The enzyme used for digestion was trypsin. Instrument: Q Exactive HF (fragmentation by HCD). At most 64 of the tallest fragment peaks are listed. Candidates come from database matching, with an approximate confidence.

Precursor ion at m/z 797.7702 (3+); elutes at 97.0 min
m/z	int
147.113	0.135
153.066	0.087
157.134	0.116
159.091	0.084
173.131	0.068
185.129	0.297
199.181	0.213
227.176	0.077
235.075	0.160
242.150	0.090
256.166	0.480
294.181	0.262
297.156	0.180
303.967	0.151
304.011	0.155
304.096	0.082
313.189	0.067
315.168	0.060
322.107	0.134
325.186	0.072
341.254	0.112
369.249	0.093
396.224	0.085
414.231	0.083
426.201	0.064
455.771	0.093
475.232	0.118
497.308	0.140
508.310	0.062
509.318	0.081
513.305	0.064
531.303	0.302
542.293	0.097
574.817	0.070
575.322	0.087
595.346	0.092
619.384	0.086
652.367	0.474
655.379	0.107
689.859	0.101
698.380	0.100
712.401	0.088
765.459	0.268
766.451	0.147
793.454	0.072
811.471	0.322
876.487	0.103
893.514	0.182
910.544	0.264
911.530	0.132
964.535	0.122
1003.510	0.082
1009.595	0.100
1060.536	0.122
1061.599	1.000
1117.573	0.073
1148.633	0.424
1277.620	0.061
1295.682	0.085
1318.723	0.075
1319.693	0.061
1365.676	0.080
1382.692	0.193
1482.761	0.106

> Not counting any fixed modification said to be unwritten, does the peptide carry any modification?
Yes. On the peptide: oxidation on M13.

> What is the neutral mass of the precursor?
The calculation (m/z − 1.00728) × 3 returns 2390.289 Da.

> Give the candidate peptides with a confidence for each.
IAALQSAGVVVSM[Oxidation]SPAQLGSTIFK [very strong, 99%]

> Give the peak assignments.
147.113 = y1, 157.134 = a2, 185.129 = b2, 235.075 = SM[Oxidation] internal, 242.150 = LQ internal, 256.166 = b3, 294.181 = y2, 297.156 = PAQ internal, 304.096 = SM[Oxidation]S-H2O internal, 313.189 = ALQ internal, 315.168 = SAGV internal, 322.107 = SM[Oxidation]S internal, 341.254 = a4, 369.249 = b4, 497.308 = b5, 508.310 = y4, 531.303 = y10++, 574.817 = y11++, 575.322 = y11++ 13C, 595.346 = y5, 652.367 = y6, 655.379 = b7, 712.401 = b8, 765.459 = y7, 793.454 = b9-H2O, 811.471 = b9, 876.487 = y8-NH3, 893.514 = y8, 910.544 = b10, 964.535 = y9, 1003.510 = y20-NH3++, 1009.595 = b11, 1061.599 = y10, 1148.633 = y11, 1295.682 = y12, 1365.676 = y13-NH3, 1382.692 = y13

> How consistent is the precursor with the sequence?
Using the theoretical m/z of 797.7699, one obtains an error of +0.4 ppm.

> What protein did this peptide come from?
Succinate--CoA ligase [ADP/GDP-forming] subunit alpha, mitochondrial (suclg1, Q66I58), residues 293 to 316.